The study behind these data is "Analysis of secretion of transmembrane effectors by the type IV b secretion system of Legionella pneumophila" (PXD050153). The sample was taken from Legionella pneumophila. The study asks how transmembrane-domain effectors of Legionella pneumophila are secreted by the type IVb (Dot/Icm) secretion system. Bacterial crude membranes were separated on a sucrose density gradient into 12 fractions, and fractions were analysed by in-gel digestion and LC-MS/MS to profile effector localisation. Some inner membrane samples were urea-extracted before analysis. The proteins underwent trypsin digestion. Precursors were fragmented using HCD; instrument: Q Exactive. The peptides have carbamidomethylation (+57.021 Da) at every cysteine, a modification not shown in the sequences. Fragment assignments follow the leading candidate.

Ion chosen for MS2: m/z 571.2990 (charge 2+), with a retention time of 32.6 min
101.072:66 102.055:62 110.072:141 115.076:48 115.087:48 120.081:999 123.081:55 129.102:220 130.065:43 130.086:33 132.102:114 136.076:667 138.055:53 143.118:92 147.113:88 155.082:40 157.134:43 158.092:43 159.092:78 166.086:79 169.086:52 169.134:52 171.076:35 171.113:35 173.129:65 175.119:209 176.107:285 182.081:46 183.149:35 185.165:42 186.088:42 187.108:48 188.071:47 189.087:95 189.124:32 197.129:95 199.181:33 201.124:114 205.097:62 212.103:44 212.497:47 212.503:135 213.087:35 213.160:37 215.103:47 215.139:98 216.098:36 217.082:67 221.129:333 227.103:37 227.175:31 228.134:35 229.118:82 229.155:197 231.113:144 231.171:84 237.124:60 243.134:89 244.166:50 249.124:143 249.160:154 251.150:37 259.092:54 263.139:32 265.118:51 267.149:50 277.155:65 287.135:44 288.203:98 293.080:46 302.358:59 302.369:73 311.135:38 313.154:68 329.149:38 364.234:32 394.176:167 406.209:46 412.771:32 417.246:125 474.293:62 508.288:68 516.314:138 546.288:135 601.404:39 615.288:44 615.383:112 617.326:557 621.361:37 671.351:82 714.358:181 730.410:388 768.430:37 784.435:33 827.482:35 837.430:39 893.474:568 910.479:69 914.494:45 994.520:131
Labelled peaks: 175.119: y1, 417.246: y3, 546.288: y4, 617.326: y5, 730.410: y6, 893.474: y7, 994.520: y8, 249.124: b2, 158.092: y1-NH3, 287.135: y2-NH3, 231.113: b2-H2O, 394.176: b3-H2O, 221.129: a2, 215.139: int. EI-CO, 237.124: int. TY-CO, 243.134: int. EI, 249.160: int. YL-CO, 265.118: int. TY, 277.155: int. YL, 102.055: immonium E, 120.081: immonium F, 136.076: immonium Y
Peptide: FTYLAEIER (confident, 99%)
PTMs: none
Formula: C53H80N12O16
Theoretical neutral mass: 1140.5815 Da
Cleavage: one end was not made by the enzyme
Residues whose order the peaks leave open: I7-E8